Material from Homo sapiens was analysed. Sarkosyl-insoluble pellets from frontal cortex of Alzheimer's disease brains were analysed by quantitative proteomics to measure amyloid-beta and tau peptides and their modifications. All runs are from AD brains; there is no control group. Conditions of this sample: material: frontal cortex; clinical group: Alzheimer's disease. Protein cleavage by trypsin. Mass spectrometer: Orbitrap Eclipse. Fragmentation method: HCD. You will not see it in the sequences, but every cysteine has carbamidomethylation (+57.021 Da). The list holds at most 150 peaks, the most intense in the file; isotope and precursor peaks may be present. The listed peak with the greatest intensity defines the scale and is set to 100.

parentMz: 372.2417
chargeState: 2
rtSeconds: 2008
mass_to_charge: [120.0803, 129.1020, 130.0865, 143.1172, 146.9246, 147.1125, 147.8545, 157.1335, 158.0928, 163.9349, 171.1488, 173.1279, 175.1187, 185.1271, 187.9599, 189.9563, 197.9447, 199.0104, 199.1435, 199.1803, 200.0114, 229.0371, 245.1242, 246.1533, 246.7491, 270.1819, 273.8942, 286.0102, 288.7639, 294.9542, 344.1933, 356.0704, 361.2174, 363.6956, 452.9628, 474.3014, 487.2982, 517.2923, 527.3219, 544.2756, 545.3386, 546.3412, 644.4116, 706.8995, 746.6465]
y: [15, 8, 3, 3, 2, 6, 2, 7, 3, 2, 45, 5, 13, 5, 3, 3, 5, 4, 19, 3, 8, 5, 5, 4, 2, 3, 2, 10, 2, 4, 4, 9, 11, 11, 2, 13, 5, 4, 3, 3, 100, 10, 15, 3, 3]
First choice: VVAIVSR (near certain)
Mods: none | Molecular formula: C33H62N10O9 | Precursor mass error: -1.7 ppm | Explained intensity: 64% | Source protein: Regulating synaptic membrane exocytosis protein 1 (RIMS1, Q86UR5) | Organism: Homo sapiens | Measured neutral mass: 742.469 Da | Residues the ladder does not order: V5-S6
Identified fragments: y1 +R (175.1187), y3 +VS (361.2174), y4 +I (474.3014), y5 +A (545.3386), y6 +V (644.4116), b2 +VV (199.1435), b3 +A (270.1819), y1-NH3 (158.0928), y2-NH3 (245.1242), y3-NH3 (344.1933), a2 (171.1488), internal AI-CO (157.1335), internal AI (185.1271), y5 iso1 (546.3412)